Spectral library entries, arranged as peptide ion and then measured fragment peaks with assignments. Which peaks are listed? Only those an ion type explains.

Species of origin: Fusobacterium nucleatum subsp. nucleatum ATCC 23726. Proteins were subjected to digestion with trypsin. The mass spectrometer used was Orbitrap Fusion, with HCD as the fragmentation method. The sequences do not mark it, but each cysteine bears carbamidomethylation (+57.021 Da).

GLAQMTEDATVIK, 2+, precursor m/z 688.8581
129.102 [0.887] = y1-H2O
130.086 [0.451] = y1-NH3
143.118 [1.000] = a2
147.113 [0.962] = y1
171.113 [0.976] = b2
242.151 [0.391] = b3
260.198 [0.712] = y2
314.209 [0.340] = internal TVI
417.163 [0.160] = internal TEDA
460.315 [0.219] = y4
513.343 [0.168] = y5-H2O
531.355 [0.232] = y5
559.286 [0.156] = y10-H2O++
646.382 [0.205] = y6
775.424 [0.300] = y7
876.474 [0.839] = y8
1007.515 [0.634] = y9
ID confidence: very strong